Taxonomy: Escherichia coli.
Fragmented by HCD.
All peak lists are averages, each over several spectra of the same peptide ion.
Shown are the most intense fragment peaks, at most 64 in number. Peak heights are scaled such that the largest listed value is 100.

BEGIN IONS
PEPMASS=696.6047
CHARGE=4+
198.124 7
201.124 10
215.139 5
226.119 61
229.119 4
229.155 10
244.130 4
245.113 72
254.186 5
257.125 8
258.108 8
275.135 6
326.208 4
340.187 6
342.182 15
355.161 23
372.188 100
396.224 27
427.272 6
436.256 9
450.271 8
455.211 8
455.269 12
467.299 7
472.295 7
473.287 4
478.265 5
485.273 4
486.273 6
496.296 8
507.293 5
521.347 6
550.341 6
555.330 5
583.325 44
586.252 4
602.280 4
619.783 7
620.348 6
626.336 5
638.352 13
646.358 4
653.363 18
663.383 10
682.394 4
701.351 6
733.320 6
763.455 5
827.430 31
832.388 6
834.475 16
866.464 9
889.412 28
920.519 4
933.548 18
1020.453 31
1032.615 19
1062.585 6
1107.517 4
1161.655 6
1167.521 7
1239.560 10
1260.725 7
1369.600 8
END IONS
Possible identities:
#1 MPLEDFVGMFAMPALNVPAVPAIPQQ [secure, 99%]
Molecular formula: C128H199N29O34S3
Calculated mass: 2782.3896 Da
Explained intensity: 41%
Order not shown by the fragments: M1-L3, E4-D5, A11-M12, P13-V17, P18-V20, P21-A22
Explained peaks:
257.125,y2-H2O
258.108,y2-NH3
275.135,y2
340.187,PLE internal
342.182,b3
355.161,y3-NH3
372.188,y3
396.224,PALN internal
436.256,PAVPA internal
455.211,PLED internal
485.273,y4
507.293,PAIPQ internal
586.252,b5
602.280,PLEDF internal
653.363,y6
701.351,PLEDFV internal
733.320,b6
832.388,b7
889.412,b8
920.519,y9
1020.453,b9
1167.521,b10
1369.600,b12